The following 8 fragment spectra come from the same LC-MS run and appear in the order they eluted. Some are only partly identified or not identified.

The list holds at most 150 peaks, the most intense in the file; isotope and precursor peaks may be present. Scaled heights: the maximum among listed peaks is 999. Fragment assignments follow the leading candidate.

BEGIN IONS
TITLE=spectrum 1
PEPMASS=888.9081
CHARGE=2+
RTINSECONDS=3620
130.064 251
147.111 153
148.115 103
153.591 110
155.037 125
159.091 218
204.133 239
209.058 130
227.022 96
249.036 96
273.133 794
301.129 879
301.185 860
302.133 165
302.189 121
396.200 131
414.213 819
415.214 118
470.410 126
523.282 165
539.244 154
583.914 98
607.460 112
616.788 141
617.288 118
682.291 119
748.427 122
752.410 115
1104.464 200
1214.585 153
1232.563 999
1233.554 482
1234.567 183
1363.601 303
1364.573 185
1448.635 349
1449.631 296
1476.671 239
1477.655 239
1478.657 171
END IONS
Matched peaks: 147.11: y1, 204.13: y2, 301.19: y3, 1232.56: y11, 616.79: y11++, 1363.60: y12, 1476.67: y13, 301.13: b2, 414.21: b3, 682.29: b11++, 396.20: b3-H2O, 273.13: a2, 159.09: imm W, 302.13: b2 iso1, 302.19: y3 iso1, 415.21: b3 iso1, 617.29: y11++ iso1
ID: NWLMPMHQTDSLPGK + a sodium ion in place of a proton (+21.982 Da) (site open)
Conf.: 0.90

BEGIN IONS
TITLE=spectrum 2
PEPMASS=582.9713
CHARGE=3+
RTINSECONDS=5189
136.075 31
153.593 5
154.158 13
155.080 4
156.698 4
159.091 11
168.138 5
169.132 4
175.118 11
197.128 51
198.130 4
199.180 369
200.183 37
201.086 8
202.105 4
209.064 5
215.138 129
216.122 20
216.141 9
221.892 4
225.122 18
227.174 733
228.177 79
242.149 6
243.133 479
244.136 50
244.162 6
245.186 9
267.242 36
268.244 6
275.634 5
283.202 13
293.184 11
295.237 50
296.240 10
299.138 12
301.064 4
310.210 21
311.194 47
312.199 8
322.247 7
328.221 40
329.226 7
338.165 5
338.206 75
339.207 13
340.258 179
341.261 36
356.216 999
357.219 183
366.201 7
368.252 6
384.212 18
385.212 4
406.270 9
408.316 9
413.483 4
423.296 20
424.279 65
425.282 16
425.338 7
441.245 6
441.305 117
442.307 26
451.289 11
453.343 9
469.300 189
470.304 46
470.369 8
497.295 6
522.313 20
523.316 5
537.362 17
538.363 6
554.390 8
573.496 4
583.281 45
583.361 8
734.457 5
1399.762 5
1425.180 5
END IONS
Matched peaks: nothing assigned
ID: not identified

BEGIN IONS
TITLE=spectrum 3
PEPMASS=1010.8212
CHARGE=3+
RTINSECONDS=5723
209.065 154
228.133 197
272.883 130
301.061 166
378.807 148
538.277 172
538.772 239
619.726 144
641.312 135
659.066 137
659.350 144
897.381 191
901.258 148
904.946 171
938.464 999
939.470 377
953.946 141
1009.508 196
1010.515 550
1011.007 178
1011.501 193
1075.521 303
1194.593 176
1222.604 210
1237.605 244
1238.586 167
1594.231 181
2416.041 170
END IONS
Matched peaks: 897.38: y9, 938.46: b8, 1075.52: b9, 538.28: b9++, 1222.60: b10, 953.95: b17++, 1194.59: a10, 228.13: internal LN, 939.47: b8 iso1
ID: RGELFTSFHFPGTDLNSLLSSSADESSK as its M+1 isotope
Conf.: 0.60

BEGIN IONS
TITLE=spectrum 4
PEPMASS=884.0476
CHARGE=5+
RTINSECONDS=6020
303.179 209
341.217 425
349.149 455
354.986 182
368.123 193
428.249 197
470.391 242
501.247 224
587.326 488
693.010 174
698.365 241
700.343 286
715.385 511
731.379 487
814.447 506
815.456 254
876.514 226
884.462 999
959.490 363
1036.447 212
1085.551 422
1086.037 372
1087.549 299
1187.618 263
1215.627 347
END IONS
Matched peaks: 303.18: y3, 587.33: y6, 814.45: y8, 1187.62: y11, 341.22: b3, 501.25: b4, 715.39: b6, 815.46: y8 iso1
ID: NILC[Carbamidomethyl]LTGDYPTVGDHKEAKPVYDLDSVQVMQ[Deamidated]LVQGLNAGR as its M+1 isotope
Conf.: 0.30
Runners-up: NILC[Carbamidomethyl]LTGDYPTVGDHKEAKPVYDLDSVQVMQLVQGLNAGR as its M+2 isotope (0.25)
Deamidation and a 13C precursor both add about 1 Da.

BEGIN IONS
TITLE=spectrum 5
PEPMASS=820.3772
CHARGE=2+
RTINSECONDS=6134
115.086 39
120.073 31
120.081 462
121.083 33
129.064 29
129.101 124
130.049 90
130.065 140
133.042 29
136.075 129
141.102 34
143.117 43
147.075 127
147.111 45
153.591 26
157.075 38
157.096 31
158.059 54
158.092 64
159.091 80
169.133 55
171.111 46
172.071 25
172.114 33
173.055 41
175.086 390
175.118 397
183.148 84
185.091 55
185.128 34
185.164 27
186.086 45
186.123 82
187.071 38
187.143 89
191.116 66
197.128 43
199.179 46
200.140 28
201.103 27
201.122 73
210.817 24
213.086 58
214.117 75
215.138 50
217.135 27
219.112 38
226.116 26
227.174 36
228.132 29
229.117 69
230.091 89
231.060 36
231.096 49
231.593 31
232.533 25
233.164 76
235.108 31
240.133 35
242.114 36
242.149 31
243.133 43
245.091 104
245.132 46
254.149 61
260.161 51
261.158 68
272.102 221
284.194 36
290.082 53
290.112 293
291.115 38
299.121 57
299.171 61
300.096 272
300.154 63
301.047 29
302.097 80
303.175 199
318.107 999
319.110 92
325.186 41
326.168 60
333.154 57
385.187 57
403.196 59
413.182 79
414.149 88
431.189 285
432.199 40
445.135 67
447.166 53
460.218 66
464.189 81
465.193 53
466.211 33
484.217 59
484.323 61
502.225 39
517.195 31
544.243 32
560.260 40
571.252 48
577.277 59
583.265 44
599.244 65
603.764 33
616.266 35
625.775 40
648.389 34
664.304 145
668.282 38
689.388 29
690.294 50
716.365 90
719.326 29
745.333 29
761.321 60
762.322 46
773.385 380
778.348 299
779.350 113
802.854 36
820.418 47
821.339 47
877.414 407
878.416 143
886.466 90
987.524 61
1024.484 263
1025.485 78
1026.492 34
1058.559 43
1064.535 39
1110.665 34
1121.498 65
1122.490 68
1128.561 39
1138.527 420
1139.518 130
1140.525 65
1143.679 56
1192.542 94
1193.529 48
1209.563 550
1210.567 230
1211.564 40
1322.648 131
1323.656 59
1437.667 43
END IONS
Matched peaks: 175.12: y1, 464.19: y3, 577.28: y4, 664.30: y5, 778.35: y6, 877.41: y7, 1024.48: y8, 1138.53: y9, 1209.56: y10, 1322.65: y11, 1437.67: y12, 318.11: b2, 431.19: b3, 502.23: b4, 616.27: b5, 158.09: y1-NH3, 447.17: y3-NH3, 761.32: y6-NH3, 1121.50: y9-NH3, 1192.54: y10-NH3, 300.10: b2-H2O, 413.18: b3-H2O, 484.22: b4-H2O, 599.24: b5-NH3, 745.33: b6-H2O, 175.09: a1, 290.11: a2, 403.20: a3, 185.13: internal IA, 186.09: internal AN, 186.12: internal VN-CO, 201.12: internal SL, 214.12: internal VN, 229.12: internal DI, 299.17: internal IAN, 300.15: internal DIA, 333.15: internal ANF, 120.08: imm F, 133.04: imm C(cam), 159.09: imm W, 121.08: imm F iso1, 291.12: a2 iso1, 319.11: b2 iso1, 465.19: y3 iso1, 762.32: y6-NH3 iso1, 779.35: y6 iso1, 878.42: y7 iso1, 1025.49: y8 iso1, 1026.49: y8 iso2, 1210.57: y10 iso1, 1211.56: y10 iso2, 1323.66: y11 iso1
ID: W[Oxidation]DIANFVNSLC[Carbamidomethyl]ER
Conf.: 0.90
Calculated monoisotopic mass: 1638.7460 Da

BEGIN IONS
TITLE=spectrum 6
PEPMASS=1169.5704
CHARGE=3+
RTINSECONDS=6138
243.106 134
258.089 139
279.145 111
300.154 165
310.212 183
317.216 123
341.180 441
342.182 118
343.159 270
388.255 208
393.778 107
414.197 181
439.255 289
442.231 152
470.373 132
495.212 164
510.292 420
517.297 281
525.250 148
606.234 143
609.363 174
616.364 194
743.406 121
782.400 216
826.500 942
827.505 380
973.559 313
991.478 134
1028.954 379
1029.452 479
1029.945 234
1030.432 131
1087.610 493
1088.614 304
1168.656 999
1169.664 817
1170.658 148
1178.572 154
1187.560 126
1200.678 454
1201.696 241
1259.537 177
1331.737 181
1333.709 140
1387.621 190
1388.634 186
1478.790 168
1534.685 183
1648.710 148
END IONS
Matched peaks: 317.22: y3, 388.26: y4, 517.30: y5, 616.36: y6, 826.50: y8, 973.56: y9, 1087.61: y10, 1200.68: y11, 1331.74: y12, 1478.79: y13, 442.23: b4, 782.40: b7, 1387.62: b12, 1534.69: b13, 1648.71: b15, 243.11: internal GGQ, 258.09: internal PC[Carbamidomethyl], 300.15: internal VEA, 310.21: internal PLV, 341.18: internal PDK, 343.16: internal LND, 439.26: internal PLVE, 510.29: internal PLVEA, 606.23: internal PC[Carbamidomethyl]YGQ, 342.18: internal PDK iso1, 827.51: y8 iso1, 1088.61: y10 iso1, 1388.63: b12 iso1
ID: VLNDPDKPC[Carbamidomethyl]YGQFGGQYSFMINFPLVEAVAK as its M+2 isotope
Conf.: 0.98
Calculated monoisotopic mass: 3503.6894 Da

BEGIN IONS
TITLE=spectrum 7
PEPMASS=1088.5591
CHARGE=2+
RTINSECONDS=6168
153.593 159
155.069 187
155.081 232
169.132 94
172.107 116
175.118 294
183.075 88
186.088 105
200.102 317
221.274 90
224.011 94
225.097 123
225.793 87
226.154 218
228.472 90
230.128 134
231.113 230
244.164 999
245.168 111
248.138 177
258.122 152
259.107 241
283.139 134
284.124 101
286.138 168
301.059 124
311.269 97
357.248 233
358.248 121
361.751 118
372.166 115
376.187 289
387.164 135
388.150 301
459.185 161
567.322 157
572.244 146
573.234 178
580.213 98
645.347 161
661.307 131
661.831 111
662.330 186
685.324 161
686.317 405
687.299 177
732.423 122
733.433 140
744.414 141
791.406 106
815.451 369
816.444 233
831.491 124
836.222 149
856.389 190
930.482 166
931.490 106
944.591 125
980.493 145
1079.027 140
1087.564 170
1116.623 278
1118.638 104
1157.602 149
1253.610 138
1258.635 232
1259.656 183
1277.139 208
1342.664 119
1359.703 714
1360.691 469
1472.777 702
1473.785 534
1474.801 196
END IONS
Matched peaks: 175.12: y1, 645.35: y5, 744.41: y6, 815.45: y7, 930.48: y8, 1157.60: y10, 1258.64: y11, 1359.70: y12, 1472.78: y13, 258.12: b2-H2O, 259.11: b2-NH3, 387.16: b3-H2O, 388.15: b3-NH3, 459.19: b4-NH3, 572.24: b5-H2O, 573.23: b5-NH3, 685.32: b6-H2O, 686.32: b6-NH3, 1342.66: b12-H2O, 248.14: a2, 286.14: internal DAV, 372.17: internal NWA, 931.49: y8 iso1, 1473.79: y13 iso1, 1474.80: y13 iso2
ID: QFEANIITTNLDAVVNWAR as its M+1 isotope
Conf.: 0.99
Calculated monoisotopic mass: 2174.1120 Da

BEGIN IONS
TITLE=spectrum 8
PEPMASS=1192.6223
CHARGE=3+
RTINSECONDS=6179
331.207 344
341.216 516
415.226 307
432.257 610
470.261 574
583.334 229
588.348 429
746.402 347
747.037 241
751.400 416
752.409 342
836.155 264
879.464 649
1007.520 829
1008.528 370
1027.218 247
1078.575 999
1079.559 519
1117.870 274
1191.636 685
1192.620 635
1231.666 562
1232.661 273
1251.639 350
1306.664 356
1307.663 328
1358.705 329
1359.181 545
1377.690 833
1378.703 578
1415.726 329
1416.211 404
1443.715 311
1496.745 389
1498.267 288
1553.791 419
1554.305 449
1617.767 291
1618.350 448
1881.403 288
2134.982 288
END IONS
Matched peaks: 331.21: y3, 432.26: y4, 588.35: y6, 751.40: y7, 879.46: y8, 1007.52: y9, 1078.58: y10, 1306.66: y12, 1377.69: y13, 1358.71: y25++, 1496.75: y27++, 341.22: b3, 470.26: b4, 583.33: b5, 746.40: b6, 1231.67: b10, 415.23: y4-NH3, 752.41: y7 iso1, 1008.53: y9 iso1, 1232.66: b10 iso1, 1307.66: y12 iso1, 1378.70: y13 iso1
ID: NLIELYLSERPQGQSLQEVADLAQQYGVTGVR as its M+1 isotope
Conf.: 0.40
Runners-up: NLIELYLSERPQGQSLQ[Deamidated]EVADLAQQYGVTGVR (0.20); NLIELYLSERPQGQ[Deamidated]SLQEVADLAQQYGVTGVR (0.15); NLIELYLSERPQ[Deamidated]GQSLQEVADLAQQYGVTGVR (0.15)
Deamidation and a 13C precursor both add about 1 Da.

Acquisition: The sample was obtained from Nitrospira moscoviensis. The sample: run type: fraction series; strain: M-1; genome: NZ_CP011801.1; material: cells; medium: NOB mineral salts medium with nitrite; setting: membrane bioreactor, steady state; extract: soluble protein fraction, high pH reversed-phase fractionated; fraction: high pH fraction 7. Digestion of the proteins employed trypsin. Acquisition was done on Q Exactive.